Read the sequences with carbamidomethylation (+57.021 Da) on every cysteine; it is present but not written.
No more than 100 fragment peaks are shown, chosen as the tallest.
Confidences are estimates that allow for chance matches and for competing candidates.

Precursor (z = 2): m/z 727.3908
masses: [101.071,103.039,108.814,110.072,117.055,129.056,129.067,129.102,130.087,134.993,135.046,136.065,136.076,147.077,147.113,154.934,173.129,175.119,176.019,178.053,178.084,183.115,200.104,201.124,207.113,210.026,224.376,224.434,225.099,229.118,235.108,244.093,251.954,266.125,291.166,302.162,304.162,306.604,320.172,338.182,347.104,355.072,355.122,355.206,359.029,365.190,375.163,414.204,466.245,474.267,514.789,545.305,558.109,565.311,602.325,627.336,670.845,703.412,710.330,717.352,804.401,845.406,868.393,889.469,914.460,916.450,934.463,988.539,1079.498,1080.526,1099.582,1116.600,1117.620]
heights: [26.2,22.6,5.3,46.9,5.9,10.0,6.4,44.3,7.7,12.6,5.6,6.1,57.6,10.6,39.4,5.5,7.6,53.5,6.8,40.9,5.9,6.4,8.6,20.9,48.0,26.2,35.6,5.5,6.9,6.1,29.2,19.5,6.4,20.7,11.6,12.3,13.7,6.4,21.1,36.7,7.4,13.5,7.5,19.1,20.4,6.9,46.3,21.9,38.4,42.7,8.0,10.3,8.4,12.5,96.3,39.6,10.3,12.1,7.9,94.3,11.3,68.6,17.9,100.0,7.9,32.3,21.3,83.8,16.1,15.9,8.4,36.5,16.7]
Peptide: LSHQVGEASRLEK (very strong)
Modified residues: none | Share of listed intensity explained: 36% | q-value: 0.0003 | Organism: Saccharomyces cerevisiae | Stretches of unproven order: G6-E7, A8-E12
Peaks accounted for:
* 889.47 = y8
* 988.54 = y9
* 110.07 = imm. H
* 129.10 = y1-H2O
* 627.34 = y11++
* 147.11 = y1
* 466.25 = b4
* 338.18 = b3
* 1116.60 = y10
* 101.07 = imm. Q
* 320.17 = b3-H2O
* 201.12 = b2
* 565.31 = b5
* 703.41 = y6
* 804.40 = b8-H2O
* 670.85 = y12++
* 1099.58 = y10-NH3
* 130.09 = y1-NH3
* 173.13 = a2
* 365.19 = HQV internal
* 183.12 = b2-H2O

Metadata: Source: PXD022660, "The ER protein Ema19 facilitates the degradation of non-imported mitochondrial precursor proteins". Species listed for the study: Chlamydomonas reinhardtii and Saccharomyces cerevisiae. Sample details: material: cell lysate; medium: full medium with 2% glucose; extract: GFP-Trap co-immunoprecipitation, on-bead tryptic digest. Digestion of the proteins employed trypsin. MS/MS acquired on Q Exactive HF. Note that fragments of known charge are reported as if singly charged.